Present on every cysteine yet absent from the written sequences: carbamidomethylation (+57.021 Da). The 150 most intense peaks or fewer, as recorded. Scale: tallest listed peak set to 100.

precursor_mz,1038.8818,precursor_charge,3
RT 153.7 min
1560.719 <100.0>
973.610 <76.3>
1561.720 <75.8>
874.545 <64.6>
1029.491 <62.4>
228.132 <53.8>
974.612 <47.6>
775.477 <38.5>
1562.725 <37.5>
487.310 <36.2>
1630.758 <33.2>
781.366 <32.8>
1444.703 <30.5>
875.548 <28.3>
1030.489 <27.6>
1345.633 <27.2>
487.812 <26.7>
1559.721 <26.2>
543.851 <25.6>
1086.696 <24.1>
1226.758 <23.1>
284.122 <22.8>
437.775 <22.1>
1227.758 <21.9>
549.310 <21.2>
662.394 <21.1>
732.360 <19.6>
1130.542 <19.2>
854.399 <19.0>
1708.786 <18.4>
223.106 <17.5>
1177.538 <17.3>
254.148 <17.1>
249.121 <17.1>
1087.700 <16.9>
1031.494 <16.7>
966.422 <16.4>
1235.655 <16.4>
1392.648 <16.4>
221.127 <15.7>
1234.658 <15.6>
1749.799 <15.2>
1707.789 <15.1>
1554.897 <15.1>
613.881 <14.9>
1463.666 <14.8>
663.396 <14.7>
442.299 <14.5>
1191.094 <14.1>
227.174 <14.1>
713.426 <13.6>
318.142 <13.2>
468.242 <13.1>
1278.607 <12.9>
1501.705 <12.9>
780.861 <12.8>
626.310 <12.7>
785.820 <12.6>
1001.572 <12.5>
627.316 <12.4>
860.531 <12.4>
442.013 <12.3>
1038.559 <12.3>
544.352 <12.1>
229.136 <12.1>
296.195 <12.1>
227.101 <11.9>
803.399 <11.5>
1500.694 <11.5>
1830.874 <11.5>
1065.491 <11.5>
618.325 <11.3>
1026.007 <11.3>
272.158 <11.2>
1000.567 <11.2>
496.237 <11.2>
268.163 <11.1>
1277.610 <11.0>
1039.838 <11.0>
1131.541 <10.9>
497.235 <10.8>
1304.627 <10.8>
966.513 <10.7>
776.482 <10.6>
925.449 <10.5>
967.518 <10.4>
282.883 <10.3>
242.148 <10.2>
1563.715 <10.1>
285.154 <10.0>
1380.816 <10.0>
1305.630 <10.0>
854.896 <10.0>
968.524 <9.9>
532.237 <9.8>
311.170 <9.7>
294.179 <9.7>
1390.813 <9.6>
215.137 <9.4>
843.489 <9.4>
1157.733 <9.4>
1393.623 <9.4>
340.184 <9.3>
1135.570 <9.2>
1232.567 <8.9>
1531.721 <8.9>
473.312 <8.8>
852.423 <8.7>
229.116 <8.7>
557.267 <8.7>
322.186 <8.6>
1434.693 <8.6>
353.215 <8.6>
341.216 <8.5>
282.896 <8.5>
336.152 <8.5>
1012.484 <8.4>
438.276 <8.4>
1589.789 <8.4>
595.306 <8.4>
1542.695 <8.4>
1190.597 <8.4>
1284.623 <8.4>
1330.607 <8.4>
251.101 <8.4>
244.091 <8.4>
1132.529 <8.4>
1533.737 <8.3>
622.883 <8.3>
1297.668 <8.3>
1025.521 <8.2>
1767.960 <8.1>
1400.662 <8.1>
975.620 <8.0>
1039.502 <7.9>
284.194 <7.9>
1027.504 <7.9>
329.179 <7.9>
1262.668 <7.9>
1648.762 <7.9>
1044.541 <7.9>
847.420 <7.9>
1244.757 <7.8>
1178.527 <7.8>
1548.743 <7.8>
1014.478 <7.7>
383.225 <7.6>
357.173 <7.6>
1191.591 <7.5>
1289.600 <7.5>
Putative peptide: ILAHNLIVVIASYFPADFTPEAHVSFDK (prob. 0.99)
Modified residues: none
Error: +0.3 ppm
Bond coverage: 19 of 27
Protein match: Hemoglobin subunit alpha-B-like (LOC115576217, A0A671UGD7)
Order not fixed by the main ion series: A3-N5, A16-D17, P20-E21, S25-K28
Fragment matches:
- int FT-CO, 221.13
- int SY-CO, 223.11
- int PE, 227.10
- b2, 227.17
- int NL, 228.13
- int NL M+1, 229.14
- int FT, 249.12
- int SY, 251.10
- int IAS-H2O, 254.15
- int IAS, 272.16
- int PAD, 284.12
- int VIA, 284.19
- int LAH, 322.19
- int NLI, 341.22
- b8²⁺, 437.78
- b8²⁺ M+1, 438.28
- b9²⁺, 487.31
- b9²⁺ M+1, 487.81
- y4, 496.24
- int PADFT, 532.24
- b10²⁺, 543.85
- b10²⁺ M+1, 544.35
- b5, 549.31
- y5, 595.31
- b12-H2O²⁺, 613.88
- b12²⁺, 622.88
- b6, 662.39
- b6 M+1, 663.40
- y6, 732.36
- b7, 775.48
- b7 M+1, 776.48
- y14²⁺, 780.86
- y7, 803.40
- y15²⁺, 854.40
- y15²⁺ M+1, 854.90
- b8, 874.55
- b8 M+1, 875.55
- b9, 973.61
- b9 M+1, 974.61
- b9 M+2, 975.62
- y9, 1029.49
- y9 M+1, 1030.49
- y9 M+2, 1031.49
- b10, 1086.70
- b10 M+1, 1087.70
- y10, 1130.54
- y10 M+1, 1131.54
- b11, 1157.73
- b12-H2O, 1226.76
- b12-H2O M+1, 1227.76
- b12, 1244.76
- y11, 1277.61
- y11 M+1, 1278.61
- y13, 1463.67
- b14, 1554.90
- y14, 1560.72
- y14 M+1, 1561.72
- y14 M+2, 1562.73
- y14 M+3, 1563.72
- y15, 1707.79
- y15 M+1, 1708.79

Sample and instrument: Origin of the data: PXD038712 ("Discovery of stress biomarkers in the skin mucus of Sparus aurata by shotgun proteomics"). Organism of origin: Sparus aurata. Sample conditions: material: skin mucus; treatment: hypoxia. Enzyme: trypsin. MS/MS acquired on Q Exactive.